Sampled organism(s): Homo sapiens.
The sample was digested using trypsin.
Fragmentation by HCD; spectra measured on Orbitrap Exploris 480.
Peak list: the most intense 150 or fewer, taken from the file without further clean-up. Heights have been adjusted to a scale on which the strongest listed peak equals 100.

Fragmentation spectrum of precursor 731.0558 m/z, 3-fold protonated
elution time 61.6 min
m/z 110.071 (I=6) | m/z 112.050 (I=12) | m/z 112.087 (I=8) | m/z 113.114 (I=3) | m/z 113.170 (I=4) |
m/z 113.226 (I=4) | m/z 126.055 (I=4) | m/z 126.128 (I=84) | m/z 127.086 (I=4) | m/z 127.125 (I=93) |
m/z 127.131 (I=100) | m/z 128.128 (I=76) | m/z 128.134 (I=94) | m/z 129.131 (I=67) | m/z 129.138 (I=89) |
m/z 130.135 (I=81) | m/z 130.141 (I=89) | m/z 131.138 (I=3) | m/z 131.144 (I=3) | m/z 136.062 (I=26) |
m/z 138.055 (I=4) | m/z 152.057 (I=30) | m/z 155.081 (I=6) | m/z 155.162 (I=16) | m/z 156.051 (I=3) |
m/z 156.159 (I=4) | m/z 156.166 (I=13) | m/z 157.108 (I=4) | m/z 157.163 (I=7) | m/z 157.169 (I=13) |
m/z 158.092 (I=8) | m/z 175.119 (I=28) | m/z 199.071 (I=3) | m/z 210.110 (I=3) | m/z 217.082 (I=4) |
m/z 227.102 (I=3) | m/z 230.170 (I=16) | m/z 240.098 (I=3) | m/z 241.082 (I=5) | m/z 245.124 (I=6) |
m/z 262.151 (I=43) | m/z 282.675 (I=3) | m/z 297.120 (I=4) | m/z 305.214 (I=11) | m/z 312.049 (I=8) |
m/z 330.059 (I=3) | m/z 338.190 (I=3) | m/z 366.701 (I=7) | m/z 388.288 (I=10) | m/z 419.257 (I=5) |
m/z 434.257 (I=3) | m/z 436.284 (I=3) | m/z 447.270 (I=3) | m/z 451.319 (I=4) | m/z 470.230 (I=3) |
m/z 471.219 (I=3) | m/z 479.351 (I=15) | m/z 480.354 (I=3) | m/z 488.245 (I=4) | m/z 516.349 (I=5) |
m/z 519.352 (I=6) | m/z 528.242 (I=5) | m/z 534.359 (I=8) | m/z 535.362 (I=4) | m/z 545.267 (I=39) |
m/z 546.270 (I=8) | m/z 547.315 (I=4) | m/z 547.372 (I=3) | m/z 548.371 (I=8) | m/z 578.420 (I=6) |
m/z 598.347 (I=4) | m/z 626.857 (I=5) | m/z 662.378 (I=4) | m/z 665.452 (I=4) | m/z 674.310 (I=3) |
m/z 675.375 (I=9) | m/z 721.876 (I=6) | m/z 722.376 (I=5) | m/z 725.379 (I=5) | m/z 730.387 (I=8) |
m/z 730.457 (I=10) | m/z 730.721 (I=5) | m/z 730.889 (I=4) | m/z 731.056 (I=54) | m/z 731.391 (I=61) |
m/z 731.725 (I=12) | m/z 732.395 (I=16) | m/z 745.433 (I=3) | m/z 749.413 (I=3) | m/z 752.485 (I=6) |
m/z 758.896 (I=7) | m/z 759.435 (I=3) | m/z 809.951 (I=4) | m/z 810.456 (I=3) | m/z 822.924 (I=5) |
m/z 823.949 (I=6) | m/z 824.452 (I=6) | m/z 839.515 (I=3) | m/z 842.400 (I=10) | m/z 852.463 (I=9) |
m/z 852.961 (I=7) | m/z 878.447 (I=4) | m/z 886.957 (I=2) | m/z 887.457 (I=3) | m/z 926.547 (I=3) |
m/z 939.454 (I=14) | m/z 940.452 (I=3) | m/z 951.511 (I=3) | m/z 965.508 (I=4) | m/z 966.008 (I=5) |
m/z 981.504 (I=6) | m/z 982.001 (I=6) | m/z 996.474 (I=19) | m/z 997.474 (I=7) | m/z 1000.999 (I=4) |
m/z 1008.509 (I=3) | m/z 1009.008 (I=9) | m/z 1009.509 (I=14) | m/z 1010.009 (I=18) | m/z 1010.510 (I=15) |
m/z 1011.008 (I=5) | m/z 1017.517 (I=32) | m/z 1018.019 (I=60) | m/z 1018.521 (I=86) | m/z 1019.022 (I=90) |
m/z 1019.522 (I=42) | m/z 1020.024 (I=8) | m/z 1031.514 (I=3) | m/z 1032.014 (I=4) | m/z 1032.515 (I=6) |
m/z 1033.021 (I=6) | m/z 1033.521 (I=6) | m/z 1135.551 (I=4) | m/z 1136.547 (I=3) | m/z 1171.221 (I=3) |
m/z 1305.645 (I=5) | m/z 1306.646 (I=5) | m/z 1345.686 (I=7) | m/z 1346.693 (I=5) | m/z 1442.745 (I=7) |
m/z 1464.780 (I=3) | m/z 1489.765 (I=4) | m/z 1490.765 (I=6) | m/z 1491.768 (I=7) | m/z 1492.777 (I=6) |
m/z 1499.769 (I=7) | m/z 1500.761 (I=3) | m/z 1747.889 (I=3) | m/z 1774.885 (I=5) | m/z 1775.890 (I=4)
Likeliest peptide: (+304.21)-NQQGPPLRGPPAEGPESR
Probability correct: 99%
Also possible: n/a
PTMs: a TMTpro tag on the N-terminus; Calculated monoisotopic mass: 2190.1466 Da; Share of listed intensity explained: 60%; Order not shown by the fragments: G4-R8, P11-A12, P15-E16
Ions assigned: reporter ion 127.131, reporter ion 128.134, reporter ion 127.125, reporter ion 129.138, reporter ion 130.141, reporter ion 126.128, reporter ion 130.135, reporter ion 128.128, reporter ion 129.131, precursor+++ isotope 731.391, precursor+++ 731.056, y2 262.151, y5 545.267, y1 175.119, y10 996.474, y9 939.454, precursor+++ 2nd isotope 731.725, whole tag 305.214, y8 842.400, b14++ 852.463, b3 675.375, y1-NH3 158.092, y5 isotope 546.270, R-NH3 immonium 112.087, y13-NH3 1345.686, b14++ isotope 852.961, y10 isotope 997.474, y15++ 758.896, y15-NH3 1499.769, y14-NH3 1442.745, b13++ 823.949, b13++ isotope 824.452, y14-NH3++ 721.876, y2-NH3 245.124, precursor-NH3+++ 725.379, b1 419.257, y16++ 822.924, y13-NH3 isotope 1346.693, b9++ 626.857, y5-NH3 528.242, y14-NH3++ isotope 722.376, b16++ isotope 966.008, y17-NH3++ 878.447, y4 488.245, y11-NH3 1135.551, b8++ 598.347, y1-H2O 157.108, b2 547.315, b16++ 965.508, y4-NH3 471.219, y6 674.310, y11-NH3 isotope 1136.547, y17++ isotope 887.457, y15-NH3 isotope 1500.761, reporter ion 131.144, reporter ion 131.138, y9 isotope 940.452, b12++ 759.435, y9++ 470.230, y17++ 886.957